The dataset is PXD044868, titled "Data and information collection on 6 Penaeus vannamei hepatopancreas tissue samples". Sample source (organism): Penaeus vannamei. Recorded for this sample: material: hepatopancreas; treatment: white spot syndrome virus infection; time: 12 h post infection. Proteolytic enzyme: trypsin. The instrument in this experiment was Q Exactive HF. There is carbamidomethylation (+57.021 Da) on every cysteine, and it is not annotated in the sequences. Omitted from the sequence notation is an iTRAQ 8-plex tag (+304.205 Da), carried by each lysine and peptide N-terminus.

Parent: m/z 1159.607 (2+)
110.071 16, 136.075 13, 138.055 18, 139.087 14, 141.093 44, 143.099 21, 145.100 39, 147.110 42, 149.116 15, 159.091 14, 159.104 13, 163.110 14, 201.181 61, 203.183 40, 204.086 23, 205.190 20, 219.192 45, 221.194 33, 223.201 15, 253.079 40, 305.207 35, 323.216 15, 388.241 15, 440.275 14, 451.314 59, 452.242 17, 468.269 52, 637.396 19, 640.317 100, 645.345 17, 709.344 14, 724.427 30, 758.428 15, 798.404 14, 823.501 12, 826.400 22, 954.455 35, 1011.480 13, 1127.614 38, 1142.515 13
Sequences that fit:
1. M[Oxidation]EQLTNTDLEVSWK | probable
PTMs: oxidation on M1 | Chemical formula: C87[13C]14H164N24[15N]2O33S | Cleavages seen: 6 of 13 | Protein match: Fibronectin type-III domain-containing protein (C7M84_009145, A0A3R7PHX2) | Location: 2266-2279 | Neutral mass: 2317.199 Da
Peak labels: 159.091: imm(W), 451.314: y1, 452.242: b1, 637.396: y2, 645.345: b3-CH4SO, 709.344: b3, 724.427: y3, 758.428: b4-CH4SO, 823.501: y4, 1127.614: precursor-CH4SO^2